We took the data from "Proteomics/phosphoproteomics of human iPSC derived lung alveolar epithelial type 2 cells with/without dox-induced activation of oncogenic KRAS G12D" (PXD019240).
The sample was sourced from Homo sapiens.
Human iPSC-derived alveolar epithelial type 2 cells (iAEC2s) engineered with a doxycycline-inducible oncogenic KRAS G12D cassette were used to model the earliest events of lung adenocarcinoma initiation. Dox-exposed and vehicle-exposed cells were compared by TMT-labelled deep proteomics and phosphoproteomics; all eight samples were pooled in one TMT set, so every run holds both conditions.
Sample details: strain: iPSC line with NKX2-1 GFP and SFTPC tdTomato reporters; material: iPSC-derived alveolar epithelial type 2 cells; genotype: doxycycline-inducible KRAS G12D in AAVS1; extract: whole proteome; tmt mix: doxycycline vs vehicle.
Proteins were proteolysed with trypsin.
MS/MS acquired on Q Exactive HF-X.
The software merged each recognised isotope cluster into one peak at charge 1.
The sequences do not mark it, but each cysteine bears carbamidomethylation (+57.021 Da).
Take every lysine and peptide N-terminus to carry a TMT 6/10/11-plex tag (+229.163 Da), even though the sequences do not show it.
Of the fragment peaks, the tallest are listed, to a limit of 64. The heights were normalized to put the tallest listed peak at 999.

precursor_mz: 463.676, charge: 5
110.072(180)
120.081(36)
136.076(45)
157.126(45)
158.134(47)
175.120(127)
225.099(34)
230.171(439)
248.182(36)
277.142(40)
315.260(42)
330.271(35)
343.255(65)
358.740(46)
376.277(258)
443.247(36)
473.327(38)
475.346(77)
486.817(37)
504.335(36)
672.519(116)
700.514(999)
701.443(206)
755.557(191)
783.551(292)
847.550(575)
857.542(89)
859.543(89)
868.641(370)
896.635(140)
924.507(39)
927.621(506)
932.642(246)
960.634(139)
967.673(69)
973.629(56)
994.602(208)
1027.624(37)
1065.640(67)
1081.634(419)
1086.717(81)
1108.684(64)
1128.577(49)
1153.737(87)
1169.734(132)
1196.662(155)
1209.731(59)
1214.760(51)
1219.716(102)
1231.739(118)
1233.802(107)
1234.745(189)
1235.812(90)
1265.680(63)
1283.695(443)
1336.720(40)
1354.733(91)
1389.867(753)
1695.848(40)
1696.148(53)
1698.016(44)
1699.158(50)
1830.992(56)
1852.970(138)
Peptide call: IKM[Oxidation]IASDSHRPEVK
How sure: 99%
Competing matches: -
Mods: oxidation on M3
Chemical formula: C93[13C]12H179N24[15N]3O28S
Matched intensity: 57%
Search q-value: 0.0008
Organism: Homo sapiens
Measured neutral mass: 2313.344 Da
Fragment assignments: [(110.072, "H immonium"), (225.099, "int SH"), (230.171, "intact tag"), (315.260, "a_1"), (343.255, "b_1"), (376.277, "y_1"), (475.346, "y_2"), (672.519, "a_2"), (700.514, "b_2"), (701.443, "y_4"), (783.551, "b_3-CH4SO"), (847.550, "b_3"), (857.542, "y_5"), (896.635, "b_4-CH4SO"), (932.642, "a_4"), (960.634, "b_4"), (967.673, "b_5-CH4SO"), (994.602, "y_6"), (1081.634, "y_7"), (1169.734, "b_7-CH4SO"), (1196.662, "y_8"), (1265.680, "y_9-H2O"), (1283.695, "y_9"), (1336.720, "y_10-H2O"), (1354.733, "y_10")]